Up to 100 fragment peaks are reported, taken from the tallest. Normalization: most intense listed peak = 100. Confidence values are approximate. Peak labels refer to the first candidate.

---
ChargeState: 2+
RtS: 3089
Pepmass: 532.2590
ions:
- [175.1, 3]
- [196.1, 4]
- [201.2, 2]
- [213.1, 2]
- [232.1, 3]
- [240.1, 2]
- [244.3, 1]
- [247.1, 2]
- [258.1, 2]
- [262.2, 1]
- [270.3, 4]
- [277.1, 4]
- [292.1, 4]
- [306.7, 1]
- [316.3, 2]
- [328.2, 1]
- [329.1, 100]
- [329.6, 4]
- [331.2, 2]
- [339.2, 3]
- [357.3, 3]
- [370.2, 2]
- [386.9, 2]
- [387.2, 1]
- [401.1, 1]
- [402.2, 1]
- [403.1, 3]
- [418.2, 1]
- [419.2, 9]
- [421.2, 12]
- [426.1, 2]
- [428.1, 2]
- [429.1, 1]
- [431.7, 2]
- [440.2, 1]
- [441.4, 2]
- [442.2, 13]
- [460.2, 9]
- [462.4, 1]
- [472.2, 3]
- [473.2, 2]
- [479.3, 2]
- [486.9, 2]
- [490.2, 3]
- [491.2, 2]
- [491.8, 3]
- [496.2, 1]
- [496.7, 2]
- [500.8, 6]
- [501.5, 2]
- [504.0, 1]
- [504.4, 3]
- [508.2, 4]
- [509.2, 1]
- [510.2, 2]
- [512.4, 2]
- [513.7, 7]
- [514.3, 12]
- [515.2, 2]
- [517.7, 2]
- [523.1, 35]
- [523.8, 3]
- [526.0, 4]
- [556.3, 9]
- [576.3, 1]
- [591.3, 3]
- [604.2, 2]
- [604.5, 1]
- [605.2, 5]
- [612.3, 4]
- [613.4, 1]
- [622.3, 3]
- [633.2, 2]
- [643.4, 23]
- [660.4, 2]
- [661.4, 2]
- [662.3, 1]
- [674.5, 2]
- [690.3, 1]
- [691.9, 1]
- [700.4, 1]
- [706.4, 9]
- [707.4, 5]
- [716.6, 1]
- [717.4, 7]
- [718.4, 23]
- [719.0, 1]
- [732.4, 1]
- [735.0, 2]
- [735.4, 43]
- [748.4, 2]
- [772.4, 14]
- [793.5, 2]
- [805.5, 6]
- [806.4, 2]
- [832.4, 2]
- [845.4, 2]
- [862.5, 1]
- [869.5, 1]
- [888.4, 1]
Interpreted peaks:
| m/z | ion |
|---|---|
| 175.1 | y1+ |
| 232.1 | y2+ |
| 292.1 | b3+ |
| 329.1 | y3+ |
| 403.1 | b4-H2O+ |
| 421.2 | b4+ |
| 442.2 | y4+ |
| 460.2 | y8++ |
| 490.2 | b5-H2O+ |
| 508.2 | b5+ |
| 509.2 | b5+ 13C |
| 523.1 | precursor-H2O++ |
| 556.3 | y5+ |
| 605.2 | b6-NH3+ |
| 622.3 | b6+ |
| 643.4 | y6+ |
| 717.4 | b7-H2O+ |
| 718.4 | b7-NH3+ |
| 735.4 | b7+ |
| 772.4 | y7+ |
| 832.4 | b8+ |
Leading candidate: SGFESNIPGR (0.99)
Modifications: none; Chemical formula: C45H70N14O16; Monoisotopic mass: 1062.5094 Da; Explained intensity: 62%; Bond coverage: 8 of 9; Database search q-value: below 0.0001; Source protein: SART-1 family protein (AB1Y20_023684, A0AB34JEE4); Order not fixed by the main ion series: S1-G2

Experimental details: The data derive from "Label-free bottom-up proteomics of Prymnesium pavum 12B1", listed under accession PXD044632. Species sampled: Prymnesium parvum. Sample conditions: strain: 12B1; material: lyophilized cell pellet; extract: tryptic peptides (urea/SDS lysate). Enzymatic digestion was performed using trypsin. MS2 spectra: CID, acquired on Orbitrap Fusion. Low-resolution MS/MS; allow 0.5 m/z on fragment masses.